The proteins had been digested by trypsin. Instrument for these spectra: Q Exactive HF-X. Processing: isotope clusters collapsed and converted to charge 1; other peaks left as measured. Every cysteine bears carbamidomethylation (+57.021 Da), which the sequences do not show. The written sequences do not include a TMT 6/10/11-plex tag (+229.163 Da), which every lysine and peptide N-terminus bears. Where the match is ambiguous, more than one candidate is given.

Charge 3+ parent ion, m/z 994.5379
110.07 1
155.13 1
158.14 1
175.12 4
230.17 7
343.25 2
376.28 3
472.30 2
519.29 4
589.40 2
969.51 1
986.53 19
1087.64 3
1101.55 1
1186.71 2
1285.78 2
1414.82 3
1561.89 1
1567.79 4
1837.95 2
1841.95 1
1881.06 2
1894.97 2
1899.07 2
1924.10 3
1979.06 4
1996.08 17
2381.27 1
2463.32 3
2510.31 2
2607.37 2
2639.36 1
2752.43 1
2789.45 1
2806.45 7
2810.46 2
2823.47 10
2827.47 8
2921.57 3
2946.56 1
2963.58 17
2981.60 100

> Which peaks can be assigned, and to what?
| m/z | ion |
|---|---|
| 175.12 | y1 |
| 519.29 | y5 |
| 986.53 | y9 |
| 1101.55 | y10 |
| 1567.79 | y13 |
| 1894.97 | y16 |
| 2381.27 | y18 |
| 2510.31 | y19 |
| 2639.36 | y20 |
| 343.25 | b1 |
| 472.30 | b2 |
| 1087.64 | b5 |
| 1186.71 | b6 |
| 1285.78 | b7 |
| 1414.82 | b8 |
| 1561.89 | b9 |
| 1881.06 | b11 |
| 1996.08 | b12 |
| 2463.32 | b16 |
| 2607.37 | b18 |
| 969.51 | y9-NH3 |
| 1979.06 | b12-NH3 |
| 2981.60 | parent |
| 230.17 | intact tag |

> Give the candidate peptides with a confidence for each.
#1 LEEKEVVEFYRDPQLEGSLSR 99%

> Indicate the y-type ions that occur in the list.
y1, y5, y9, y10, y13, y16, y18, y19 and y20.

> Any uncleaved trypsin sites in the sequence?
Missed sites: 2, after K4 and R11.

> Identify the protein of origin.
Envoplakin (EVPL, Q92817), residues 954 to 974.